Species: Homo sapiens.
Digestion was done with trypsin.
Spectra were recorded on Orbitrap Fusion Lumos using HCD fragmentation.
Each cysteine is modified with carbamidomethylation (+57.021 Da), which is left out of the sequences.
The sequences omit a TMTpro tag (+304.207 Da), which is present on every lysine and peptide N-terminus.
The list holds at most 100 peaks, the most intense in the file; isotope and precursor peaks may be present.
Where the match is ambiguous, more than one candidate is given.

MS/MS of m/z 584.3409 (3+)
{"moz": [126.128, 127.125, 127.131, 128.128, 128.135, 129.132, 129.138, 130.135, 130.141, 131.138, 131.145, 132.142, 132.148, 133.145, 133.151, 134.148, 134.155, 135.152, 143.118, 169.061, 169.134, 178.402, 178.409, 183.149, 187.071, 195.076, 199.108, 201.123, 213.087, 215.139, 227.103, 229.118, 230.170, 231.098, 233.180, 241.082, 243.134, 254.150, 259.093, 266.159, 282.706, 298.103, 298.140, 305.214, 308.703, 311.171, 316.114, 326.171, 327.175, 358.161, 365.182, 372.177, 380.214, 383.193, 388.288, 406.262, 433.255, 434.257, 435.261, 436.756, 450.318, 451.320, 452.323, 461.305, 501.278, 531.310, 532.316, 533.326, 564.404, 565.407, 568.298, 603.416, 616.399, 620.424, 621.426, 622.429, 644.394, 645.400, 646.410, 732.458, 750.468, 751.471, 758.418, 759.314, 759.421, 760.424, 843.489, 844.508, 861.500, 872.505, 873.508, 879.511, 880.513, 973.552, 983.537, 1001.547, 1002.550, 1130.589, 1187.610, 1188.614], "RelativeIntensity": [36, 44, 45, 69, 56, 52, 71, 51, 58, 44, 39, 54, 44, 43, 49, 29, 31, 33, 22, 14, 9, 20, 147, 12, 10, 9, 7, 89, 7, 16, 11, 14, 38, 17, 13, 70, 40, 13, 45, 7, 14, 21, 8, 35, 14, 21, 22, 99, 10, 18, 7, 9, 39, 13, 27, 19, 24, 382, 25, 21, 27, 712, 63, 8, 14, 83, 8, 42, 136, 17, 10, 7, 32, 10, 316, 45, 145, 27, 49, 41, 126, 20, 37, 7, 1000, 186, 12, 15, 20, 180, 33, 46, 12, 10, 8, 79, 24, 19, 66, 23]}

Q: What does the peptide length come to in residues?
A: It has 10 residues.

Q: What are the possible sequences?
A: EPIDIEEGIK (confidence 99%)

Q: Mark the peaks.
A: tag reporter at 126.128, tag reporter at 127.125, tag reporter at 127.131, tag reporter at 128.128, tag reporter at 128.135, tag reporter at 129.132, tag reporter at 129.138, tag reporter at 130.135, tag reporter at 130.141, tag reporter at 131.138, tag reporter at 131.145, tag reporter at 132.142, tag reporter at 132.148, tag reporter at 133.145, tag reporter at 133.151, tag reporter at 134.148, tag reporter at 134.155, tag reporter at 135.152, int. EG-H2O at 169.061, int. EG at 187.071, int. ID-CO at 201.123, int. IE-CO at 215.139, int. ID at 229.118, int. EE-CO at 231.098, int. EE-H2O at 241.082, int. IE at 243.134, int. EE at 259.093, y2++ at 282.706, int. EEG-H2O at 298.103, cleaved tag at 305.214, int. EEG at 316.114, int. PID at 326.171, int. PID isotope at 327.175, int. DIE at 358.161, int. IEE at 372.177, a1 at 406.262, b1 at 434.257, b1 isotope at 435.261, y1 at 451.320, y1 isotope at 452.323, b2 at 531.310, b2 isotope at 532.316, y2 at 564.404, y2 isotope at 565.407, int. PIDIE at 568.298, y3-H2O at 603.416, a3 at 616.399, y3 at 621.426, y3 isotope at 622.429, b3 at 644.394, b3 isotope at 645.400, y4-H2O at 732.458, y4 at 750.468, y4 isotope at 751.471, b4 at 759.421, b4 isotope at 760.424, a5 at 844.508, y5-H2O at 861.500, b5 at 872.505, b5 isotope at 873.508, y5 at 879.511, y5 isotope at 880.513, a6 at 973.552, b6-H2O at 983.537, b6 at 1001.547, b6 isotope at 1002.550, b7 at 1130.589, b8 at 1187.610, b8 isotope at 1188.614

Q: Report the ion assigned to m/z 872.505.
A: m/z 872.505 is assigned as b5, that is, the first 5 residues (EPIDI), charge 1+.